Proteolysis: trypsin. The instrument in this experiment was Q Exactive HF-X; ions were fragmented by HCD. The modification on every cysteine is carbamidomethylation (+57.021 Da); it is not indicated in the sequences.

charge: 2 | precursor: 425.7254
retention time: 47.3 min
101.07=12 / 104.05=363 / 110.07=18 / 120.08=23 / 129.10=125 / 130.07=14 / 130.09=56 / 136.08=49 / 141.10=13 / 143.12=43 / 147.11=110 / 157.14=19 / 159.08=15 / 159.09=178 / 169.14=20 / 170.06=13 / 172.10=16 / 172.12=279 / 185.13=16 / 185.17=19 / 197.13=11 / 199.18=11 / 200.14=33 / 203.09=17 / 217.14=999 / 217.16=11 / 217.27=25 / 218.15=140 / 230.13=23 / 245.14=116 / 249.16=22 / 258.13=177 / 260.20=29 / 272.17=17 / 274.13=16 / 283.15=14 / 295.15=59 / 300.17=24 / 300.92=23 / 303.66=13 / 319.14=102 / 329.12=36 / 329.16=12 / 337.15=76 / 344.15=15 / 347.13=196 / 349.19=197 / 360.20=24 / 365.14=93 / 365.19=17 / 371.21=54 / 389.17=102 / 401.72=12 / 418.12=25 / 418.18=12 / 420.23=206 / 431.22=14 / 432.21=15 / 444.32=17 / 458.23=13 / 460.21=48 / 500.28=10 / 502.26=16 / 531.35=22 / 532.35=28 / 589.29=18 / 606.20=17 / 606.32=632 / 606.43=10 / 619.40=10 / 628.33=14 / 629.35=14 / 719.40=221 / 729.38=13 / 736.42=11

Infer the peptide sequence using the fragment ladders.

The precursor ion (m/z 425.7254, charge 2+) has a neutral mass of 849.436 Da.

Stepping through the y ions from the C-terminus, beginning from water plus a proton (19.018):
y1 147.11: +128.09 = K
y2 218.15: +71.04 = A
y3 349.19: +131.04 = M
y4 420.23: +71.04 = A
y5 606.32: +186.09 = W
y6 719.40: +113.08 = L/I
Delta (MH+ - last y): 131.04 = M

b series, read from the N-terminus, beginning at a proton (1.007):
b2 245.14: +244.13 = a gap that fits F + P, or L/I + M (order open)
b3 431.22: +186.08 = W
b4 502.26: +71.04 = A
What is left from the last b ion to MH+ less water: 330.17 = unidentified residues

The match is the peptide MLWAMAK. Its calculated mass is 849.424 Da. The steps do not tell L from I, so the letters chosen there are not shown by the ladders.

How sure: very strong, 99%
Identified fragments:
- 147.11: y1
- 218.15: y2
- 349.19: y3
- 420.23: y4
- 606.32: y5
- 303.66: y5(2+)
- 719.40: y6
- 360.20: y6(2+)
- 245.14: b2
- 431.22: b3
- 502.26: b4
- 129.10: y1-18
- 130.09: y1-17
- 200.14: y2-18
- 589.29: y5-17
- 295.15: y5-17(2+)
- 217.14: a2
- 203.09: AM internal
- 230.13: WA-28 internal
- 258.13: WA internal
- 274.13: AMA internal
- 300.17: LW internal
- 371.21: LWA internal
- 389.17: WAM internal
- 460.21: WAMA internal
- 104.05: imm(M)
- 159.09: imm(W)